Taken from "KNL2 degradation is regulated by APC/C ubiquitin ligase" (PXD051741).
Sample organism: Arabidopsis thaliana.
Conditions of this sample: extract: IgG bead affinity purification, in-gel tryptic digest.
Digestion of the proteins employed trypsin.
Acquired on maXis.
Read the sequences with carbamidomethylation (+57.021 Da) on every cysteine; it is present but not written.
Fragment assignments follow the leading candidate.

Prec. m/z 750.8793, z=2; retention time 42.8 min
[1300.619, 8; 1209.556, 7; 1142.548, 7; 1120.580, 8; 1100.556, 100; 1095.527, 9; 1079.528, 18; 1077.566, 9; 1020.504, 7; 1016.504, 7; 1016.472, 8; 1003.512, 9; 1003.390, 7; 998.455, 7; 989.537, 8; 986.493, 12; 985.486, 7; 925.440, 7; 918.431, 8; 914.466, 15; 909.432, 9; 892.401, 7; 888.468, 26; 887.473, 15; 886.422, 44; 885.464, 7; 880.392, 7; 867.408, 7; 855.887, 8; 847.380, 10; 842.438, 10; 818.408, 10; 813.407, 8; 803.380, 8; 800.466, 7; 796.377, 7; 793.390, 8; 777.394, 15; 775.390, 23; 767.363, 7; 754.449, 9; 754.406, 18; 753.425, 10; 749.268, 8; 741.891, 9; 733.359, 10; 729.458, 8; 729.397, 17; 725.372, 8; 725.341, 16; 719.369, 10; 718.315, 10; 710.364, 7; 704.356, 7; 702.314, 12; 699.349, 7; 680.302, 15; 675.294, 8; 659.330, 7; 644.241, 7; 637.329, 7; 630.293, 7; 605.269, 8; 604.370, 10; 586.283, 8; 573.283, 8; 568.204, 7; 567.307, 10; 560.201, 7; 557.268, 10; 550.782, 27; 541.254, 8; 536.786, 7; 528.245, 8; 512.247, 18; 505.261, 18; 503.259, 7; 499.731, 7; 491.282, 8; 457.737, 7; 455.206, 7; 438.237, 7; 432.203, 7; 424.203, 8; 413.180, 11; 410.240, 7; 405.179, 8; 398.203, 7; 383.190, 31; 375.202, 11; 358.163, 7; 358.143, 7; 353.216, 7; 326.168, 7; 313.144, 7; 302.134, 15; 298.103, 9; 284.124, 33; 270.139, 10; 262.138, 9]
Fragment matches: y4+ (505.261); y7+ +GNV (775.390); y8+ +I (888.468); y9+ +D (1003.512); y10+ +P (1100.556); y10++ (550.782); b3+ +DVS (302.134); y9-H2O+ (985.486); b3-H2O+ (284.124); b4-H2O+ (383.190); internal PDI (326.168)
What it could be:
1) DVSVPDIGNVEQTK 90%
Mods: none; Molecular formula: C63H105N17O25; Calculated monoisotopic mass: 1499.7468 Da; Mass error: -1.8 ppm; Bonds covered: 6 of 13; Precursor neutral mass: 1499.744 Da; Residues the ladder does not order: D1-S3, G8-V10, E11-K14